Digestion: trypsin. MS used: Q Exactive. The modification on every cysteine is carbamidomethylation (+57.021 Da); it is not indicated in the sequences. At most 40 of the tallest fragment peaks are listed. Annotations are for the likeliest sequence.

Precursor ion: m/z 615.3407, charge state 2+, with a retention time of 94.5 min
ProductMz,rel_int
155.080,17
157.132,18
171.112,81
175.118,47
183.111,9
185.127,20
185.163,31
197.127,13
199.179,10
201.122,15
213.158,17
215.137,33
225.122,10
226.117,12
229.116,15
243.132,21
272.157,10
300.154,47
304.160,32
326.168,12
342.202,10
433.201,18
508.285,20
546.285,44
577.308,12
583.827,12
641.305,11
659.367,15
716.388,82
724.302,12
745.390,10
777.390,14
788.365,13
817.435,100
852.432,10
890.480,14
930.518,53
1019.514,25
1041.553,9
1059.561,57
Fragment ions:
mz,ion
171.112,b_2
175.118,y_1
197.127,LT-H2O internal
201.122,VE-CO internal
215.137,LT internal
225.122,EL-H2O internal
229.116,VE internal
243.132,EL internal
272.157,a_3
300.154,b_3
304.160,y_2
342.202,VEL internal
433.201,y_3
546.285,y_4
659.367,y_5
716.388,y_6
817.435,y_7
930.518,y_8
1041.553,y_9-H2O
1059.561,y_9
Proposed peptide: AVELTGIIEER [99%]
Mods: none
Calculated monoisotopic mass: 1228.6663 Da
Precursor mass error: +0.4 ppm
Bond coverage: 9 of 10
Precursor neutral mass: 1228.667 Da